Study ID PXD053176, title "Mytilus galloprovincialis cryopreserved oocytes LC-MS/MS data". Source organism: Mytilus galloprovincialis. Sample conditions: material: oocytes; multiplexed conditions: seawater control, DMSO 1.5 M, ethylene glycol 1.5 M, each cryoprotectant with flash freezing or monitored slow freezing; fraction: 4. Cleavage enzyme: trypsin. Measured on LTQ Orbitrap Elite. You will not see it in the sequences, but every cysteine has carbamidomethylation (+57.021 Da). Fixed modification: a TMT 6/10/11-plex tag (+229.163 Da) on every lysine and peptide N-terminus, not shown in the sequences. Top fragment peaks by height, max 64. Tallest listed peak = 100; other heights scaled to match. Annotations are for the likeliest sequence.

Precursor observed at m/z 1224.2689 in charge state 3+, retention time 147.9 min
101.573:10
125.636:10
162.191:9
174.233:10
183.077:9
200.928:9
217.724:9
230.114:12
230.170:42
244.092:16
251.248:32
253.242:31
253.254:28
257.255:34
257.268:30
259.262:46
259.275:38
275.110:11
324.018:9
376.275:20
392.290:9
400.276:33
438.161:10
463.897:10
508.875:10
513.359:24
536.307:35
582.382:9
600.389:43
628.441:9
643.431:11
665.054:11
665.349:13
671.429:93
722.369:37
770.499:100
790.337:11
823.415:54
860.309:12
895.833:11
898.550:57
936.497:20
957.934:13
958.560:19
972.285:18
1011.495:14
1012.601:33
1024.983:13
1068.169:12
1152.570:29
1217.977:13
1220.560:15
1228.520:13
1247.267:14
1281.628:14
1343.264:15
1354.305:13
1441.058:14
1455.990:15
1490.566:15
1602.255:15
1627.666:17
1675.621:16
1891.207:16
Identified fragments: {"230.11": "int(TQ)", "230.17": "cleaved tag", "244.09": "int(QD)", "376.28": "y1", "400.28": "b2", "513.36": "b3", "536.31": "y2", "582.38": "b4-H2O", "600.39": "b4", "643.43": "a5", "665.35": "y3", "671.43": "b5", "722.37": "y4", "770.50": "b6", "823.42": "y5", "898.55": "b7", "936.50": "y6", "1012.60": "b8", "1152.57": "y8", "1281.63": "y9"}
First choice: GILSAVQNSM[Oxidation]DDLTQDQTVQETDITGECK, probability 99%
Formula: C145[13C]8H254N38[15N]2O59S2 | Calculated monoisotopic mass: 3669.7755 Da | Error: +2.5 ppm | Matched intensity: 50% | Bonds covered: 15 of 28